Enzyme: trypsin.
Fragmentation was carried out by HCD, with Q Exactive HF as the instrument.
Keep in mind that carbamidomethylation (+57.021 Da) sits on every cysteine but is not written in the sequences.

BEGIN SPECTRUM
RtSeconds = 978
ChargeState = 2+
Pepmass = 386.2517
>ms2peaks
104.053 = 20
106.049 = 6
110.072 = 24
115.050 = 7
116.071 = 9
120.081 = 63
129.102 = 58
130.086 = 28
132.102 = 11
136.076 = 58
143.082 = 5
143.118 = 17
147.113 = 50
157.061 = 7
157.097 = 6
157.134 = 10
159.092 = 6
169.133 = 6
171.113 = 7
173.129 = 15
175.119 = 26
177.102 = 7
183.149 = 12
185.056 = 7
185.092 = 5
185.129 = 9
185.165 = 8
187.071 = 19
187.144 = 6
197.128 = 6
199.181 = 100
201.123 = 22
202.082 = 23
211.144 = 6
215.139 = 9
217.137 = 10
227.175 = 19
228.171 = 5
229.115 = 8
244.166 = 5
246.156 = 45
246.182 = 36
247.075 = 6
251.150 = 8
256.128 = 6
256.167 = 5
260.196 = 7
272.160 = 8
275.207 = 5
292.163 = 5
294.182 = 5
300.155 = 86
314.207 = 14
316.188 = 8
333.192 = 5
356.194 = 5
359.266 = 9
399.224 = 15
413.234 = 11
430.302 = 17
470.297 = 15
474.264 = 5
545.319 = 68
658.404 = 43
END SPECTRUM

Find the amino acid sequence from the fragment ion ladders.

Since the precursor at m/z 386.2517 has charge 2+, its neutral mass is 770.489 Da.

y series | from C-terminus | start H2O + H+ (19.018):
y1 147.113: +128.095 = K
y2 246.182: +99.069 = V
y3 359.266: +113.084 = L/I
y4 430.302: +71.036 = A
Between the last y ion and the whole peptide (MH+): 341.19 = residues left unassigned

With a proton (1.007) as the starting point, the b ladder from the N-terminus reads:
b2 227.175: +226.168 = perhaps L/I + L/I
b4 413.234: +186.059 = perhaps A + D, or E + G (order unknown)
What is left from the last b ion to MH+ less water: 340.25 = residues left unassigned

Given the precursor mass, the b ion at 227.175 and the y ion at 430.302 break bonds that are 115.03 apart: D

From these steps alone: {226.168}DALVK. L is written for L/I.

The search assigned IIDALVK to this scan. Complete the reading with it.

Gap 226.168 -> II (226.168)
The peptide's calculated mass is 770.490 Da.

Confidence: fairly confident, 85%
Alternative assignments: LIDLAVK (doubtful, 15%)
Fragment assignments for the first candidate:
y1 147.113
y2 246.182
y3 359.266
y4 430.302
b2 227.175
b4 413.234
y1-H2O 129.102
y1-NH3 130.086
y2-H2O 228.171
a2 199.181
a3 314.207
int. IDA 300.155
int. DALV 399.224